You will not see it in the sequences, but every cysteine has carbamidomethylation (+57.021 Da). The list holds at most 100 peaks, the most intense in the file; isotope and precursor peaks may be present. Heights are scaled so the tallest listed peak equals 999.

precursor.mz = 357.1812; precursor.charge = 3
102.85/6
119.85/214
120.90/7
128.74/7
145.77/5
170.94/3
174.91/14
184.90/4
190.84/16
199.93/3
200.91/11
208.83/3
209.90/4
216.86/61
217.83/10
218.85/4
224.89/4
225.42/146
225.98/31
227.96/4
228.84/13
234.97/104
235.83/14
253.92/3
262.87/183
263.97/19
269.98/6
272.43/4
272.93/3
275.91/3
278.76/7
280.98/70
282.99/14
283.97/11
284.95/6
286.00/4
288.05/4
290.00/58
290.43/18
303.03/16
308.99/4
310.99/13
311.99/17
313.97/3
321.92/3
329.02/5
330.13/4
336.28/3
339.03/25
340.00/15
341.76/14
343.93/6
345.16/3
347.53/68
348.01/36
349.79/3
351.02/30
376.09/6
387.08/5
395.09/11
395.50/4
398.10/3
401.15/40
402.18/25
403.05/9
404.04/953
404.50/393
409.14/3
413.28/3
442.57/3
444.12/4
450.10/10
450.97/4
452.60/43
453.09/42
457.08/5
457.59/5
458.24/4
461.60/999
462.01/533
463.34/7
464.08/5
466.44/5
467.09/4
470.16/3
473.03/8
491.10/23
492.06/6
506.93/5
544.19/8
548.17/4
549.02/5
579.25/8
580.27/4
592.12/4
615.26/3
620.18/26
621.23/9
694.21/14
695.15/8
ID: FDLDEFKR, very strong
PTMs: none | Molecular formula: C49H72N12O15 | Theoretical neutral mass: 1068.5240 Da | Precursor error: -2.1 ppm | Matched intensity: 61% | Residues whose order the peaks leave open: F6-R8
Ions assigned: 225.42 y3^2+, 290.00 y4^2+, 347.53 y5^2+, 404.04 y6^2+, 461.60 y7^2+, 262.87 b2, 491.10 b4, 620.18 b5, 452.60 y7-H2O^2+, 234.97 a2, 119.85 F immonium, 492.06 b4 isotope, 621.23 b5 isotope

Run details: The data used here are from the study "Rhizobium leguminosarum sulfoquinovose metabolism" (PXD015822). The sample is from Rhizobium cf. leguminosarum. Recorded for this sample: material: whole cell lysate; treatment: sulfoquinovose. Proteolysis was carried out with trypsin. MS/MS on LTQ Orbitrap Elite, fragmentation by CID. MS2 resolution: low (0.5 m/z tolerance).